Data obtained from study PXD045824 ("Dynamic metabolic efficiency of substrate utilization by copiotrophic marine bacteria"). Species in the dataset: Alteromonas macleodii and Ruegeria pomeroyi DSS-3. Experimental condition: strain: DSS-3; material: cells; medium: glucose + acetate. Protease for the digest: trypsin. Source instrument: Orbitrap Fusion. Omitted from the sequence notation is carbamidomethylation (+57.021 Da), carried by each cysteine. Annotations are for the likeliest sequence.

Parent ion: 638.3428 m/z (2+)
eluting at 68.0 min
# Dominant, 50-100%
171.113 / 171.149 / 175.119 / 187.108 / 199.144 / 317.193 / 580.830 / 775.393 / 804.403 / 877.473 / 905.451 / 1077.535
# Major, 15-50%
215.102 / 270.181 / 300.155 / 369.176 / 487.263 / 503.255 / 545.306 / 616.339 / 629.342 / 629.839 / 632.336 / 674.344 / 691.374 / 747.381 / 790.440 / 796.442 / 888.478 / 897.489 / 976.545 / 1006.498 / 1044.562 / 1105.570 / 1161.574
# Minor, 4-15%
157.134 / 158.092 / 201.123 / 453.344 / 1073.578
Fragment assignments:
y1 +R	175.119
y3 +AA	317.193
y5 +AD	503.255
y6 +I	616.339
y7 +M	747.381
y8 +G	804.403
y9 +T	905.451
y10 +T	1006.498
y11 +A	1077.535
b2 +VV	199.144
b3 +A	270.181
y1-17	158.092
a2	171.149
int(IAD)	300.155
Possible peptides:
1) VVATTGMIADAAR | 99%
Modified residues: none
Elemental formula: C53H94N16O18S
Error: +4.5 ppm
Intensity explained: 49%
Backbone bonds with an ion: 9 of 12
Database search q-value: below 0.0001
Protein match: Manganese ABC transporter, periplasmic protein (sitA, Q5LN46)
Organism: Ruegeria pomeroyi
Observed mass: 1274.671 Da
Residues the ladder does not order: A9-D10
Probable second peptide in the scan: IGDTLTEGEALR/2 at m/z 637.83, with b2 171.113, y5 545.306, y6 674.344, y7 775.393, y8 888.478, y11 1161.574